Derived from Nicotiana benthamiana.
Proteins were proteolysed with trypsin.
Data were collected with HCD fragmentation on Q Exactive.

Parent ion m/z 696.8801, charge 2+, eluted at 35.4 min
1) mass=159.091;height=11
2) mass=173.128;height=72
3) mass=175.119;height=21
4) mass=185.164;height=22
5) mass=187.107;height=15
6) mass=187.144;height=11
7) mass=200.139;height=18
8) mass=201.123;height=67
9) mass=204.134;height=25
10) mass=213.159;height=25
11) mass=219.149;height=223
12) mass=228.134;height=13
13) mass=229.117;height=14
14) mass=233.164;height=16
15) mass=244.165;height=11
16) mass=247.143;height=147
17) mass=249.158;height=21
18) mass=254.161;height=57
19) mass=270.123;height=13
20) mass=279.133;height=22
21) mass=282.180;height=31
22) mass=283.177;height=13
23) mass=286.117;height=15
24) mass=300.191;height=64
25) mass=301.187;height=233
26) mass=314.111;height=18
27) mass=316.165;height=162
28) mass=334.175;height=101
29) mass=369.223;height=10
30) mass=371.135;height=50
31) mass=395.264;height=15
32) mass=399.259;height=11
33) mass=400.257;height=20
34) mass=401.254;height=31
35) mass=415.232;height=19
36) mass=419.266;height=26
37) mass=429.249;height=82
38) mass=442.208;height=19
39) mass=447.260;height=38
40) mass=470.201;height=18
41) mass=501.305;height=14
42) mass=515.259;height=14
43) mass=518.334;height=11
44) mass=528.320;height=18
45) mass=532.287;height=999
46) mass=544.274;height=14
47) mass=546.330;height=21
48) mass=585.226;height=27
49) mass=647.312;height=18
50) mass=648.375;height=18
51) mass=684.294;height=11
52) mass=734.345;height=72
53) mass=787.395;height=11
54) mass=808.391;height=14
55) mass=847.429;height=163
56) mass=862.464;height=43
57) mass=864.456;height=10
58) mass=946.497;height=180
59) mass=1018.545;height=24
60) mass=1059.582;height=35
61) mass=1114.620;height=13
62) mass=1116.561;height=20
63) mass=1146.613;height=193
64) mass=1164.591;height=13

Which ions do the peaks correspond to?
279.133 → y2
532.287 → y4
647.312 → y5
734.345 → y6
847.429 → y7
946.497 → y8
1059.582 → y9
1146.613 → y10
247.143 → b2
334.175 → b3
447.260 → b4
546.330 → b5
1114.620 → b10
515.259 → y4-17
316.165 → b3-18
429.249 → b4-18
528.320 → b5-18
219.149 → a2
419.266 → a4
518.334 → a5
173.128 → SI-28 internal
185.164 → IV-28 internal
187.107 → VS internal
201.123 → SI internal
213.159 → IV internal
254.161 → PR internal
282.180 → VSI-18 internal
300.191 → VSI internal
399.259 → VSIV internal

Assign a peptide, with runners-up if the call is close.
FVSIVLSDPRPY, probability 0.99

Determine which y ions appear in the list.
y2, y4, y5, y6, y7, y8, y9 and y10.

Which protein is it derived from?
Nematode resistance protein-like HSPRO2 (LOC104212621, A0A1U7UW23, Nicotiana sylvestris), residues 92 to 103; the same sequence is also encoded elsewhere (other genes: 1).